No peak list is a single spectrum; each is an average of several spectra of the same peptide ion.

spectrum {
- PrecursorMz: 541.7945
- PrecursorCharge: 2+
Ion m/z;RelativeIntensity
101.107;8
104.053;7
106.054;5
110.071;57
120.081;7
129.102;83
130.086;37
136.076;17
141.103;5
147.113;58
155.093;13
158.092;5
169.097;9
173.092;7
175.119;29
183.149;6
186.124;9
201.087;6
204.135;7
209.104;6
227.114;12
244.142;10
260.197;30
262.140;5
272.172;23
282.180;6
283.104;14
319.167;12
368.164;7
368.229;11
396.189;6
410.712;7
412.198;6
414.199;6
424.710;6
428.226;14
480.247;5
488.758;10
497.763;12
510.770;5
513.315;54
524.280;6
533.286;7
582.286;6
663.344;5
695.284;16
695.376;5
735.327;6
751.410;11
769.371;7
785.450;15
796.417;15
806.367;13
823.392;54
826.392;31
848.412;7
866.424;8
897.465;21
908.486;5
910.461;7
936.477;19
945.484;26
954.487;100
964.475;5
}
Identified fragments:
147.113 → y1+
260.197 → y2+
582.286 → y5+
695.376 → y6+
796.417 → y7+
897.465 → y8+
954.487 → y9+
186.124 → b2+
823.392 → b8+
412.198 → b8++
936.477 → b9+
129.102 → y1-H2O+
130.086 → y1-NH3+
169.097 → b2-NH3+
806.367 → b8-NH3+
101.107 → a1+
908.486 → a9+
533.286 → precursor-NH3++
Matches:
* KGTTLQGDLK + a sodium ion in place of a proton (+21.982 Da) (site open), probability 0.99

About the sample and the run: Sampled organism(s): Escherichia coli. Which fragmentation method? HCD.